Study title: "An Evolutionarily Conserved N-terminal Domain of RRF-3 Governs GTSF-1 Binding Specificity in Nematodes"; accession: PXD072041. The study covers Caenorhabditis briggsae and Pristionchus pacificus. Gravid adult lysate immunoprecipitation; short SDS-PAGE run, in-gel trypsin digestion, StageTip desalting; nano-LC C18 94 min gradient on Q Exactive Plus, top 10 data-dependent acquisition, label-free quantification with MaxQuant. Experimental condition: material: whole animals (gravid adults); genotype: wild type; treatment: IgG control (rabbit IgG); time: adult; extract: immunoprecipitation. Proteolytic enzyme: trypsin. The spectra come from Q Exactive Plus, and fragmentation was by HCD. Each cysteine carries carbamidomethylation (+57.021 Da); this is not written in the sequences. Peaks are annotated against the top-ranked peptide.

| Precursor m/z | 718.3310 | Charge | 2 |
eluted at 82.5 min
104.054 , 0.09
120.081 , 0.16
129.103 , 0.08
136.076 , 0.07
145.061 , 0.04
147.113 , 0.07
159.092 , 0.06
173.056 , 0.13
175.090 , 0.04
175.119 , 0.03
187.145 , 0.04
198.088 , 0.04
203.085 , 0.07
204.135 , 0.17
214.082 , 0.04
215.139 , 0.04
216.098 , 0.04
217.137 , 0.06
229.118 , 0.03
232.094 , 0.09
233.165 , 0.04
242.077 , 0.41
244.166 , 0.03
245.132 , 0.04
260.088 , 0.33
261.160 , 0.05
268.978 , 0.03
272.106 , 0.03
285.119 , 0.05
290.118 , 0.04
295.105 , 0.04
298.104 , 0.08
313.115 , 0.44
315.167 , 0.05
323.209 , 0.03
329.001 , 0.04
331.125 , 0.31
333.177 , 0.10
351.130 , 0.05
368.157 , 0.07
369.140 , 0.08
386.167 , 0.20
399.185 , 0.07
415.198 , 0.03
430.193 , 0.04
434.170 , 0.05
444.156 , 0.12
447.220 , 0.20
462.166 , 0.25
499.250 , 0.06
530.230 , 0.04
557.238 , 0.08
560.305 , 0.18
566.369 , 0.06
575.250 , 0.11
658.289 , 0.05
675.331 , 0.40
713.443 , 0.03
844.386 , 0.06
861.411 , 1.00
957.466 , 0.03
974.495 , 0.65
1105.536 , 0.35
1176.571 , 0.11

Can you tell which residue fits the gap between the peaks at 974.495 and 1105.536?
A residue mass of 131.040, that of methionine (M), matches the observed gap of 131.041.

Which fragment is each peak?
147.113: y1 +K | 204.135: y2 +G | 333.177: y3 +E | 447.220: y4 +N | 560.305: y5 +L | 675.331: y6 +D | 861.411: y7 +W | 974.495: y8 +L | 1105.536: y9 +M | 1176.571: y10 +A | 173.056: b2 +DG | 260.088: b3 +S | 331.125: b4 +A | 462.166: b5 +M | 575.250: b6 +L | 129.103: y1-H2O | 315.167: y3-H2O | 430.193: y4-NH3 | 844.386: y7-NH3 | 957.466: y8-NH3 | 242.077: b3-H2O | 313.115: b4-H2O | 444.156: b5-H2O | 557.238: b6-H2O | 145.061: a2 | 232.094: a3 | 434.170: a5 | 175.090: internal AM-CO | 198.088: internal GSA-H2O | 203.085: internal AM | 216.098: internal GSA | 217.137: internal ML-CO | 229.118: internal DL | 245.132: internal ML | 272.106: internal SAM-H2O | 290.118: internal SAM | 415.198: internal LWD | 104.054: immonium M | 159.092: immonium W

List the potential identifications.
DGSAMLWDLNEGK (0.99)

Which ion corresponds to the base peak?
m/z 861.411 is identified as y7, representing the last 7 residues (WDLNEGK), charge 1+.

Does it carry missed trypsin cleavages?
No, none.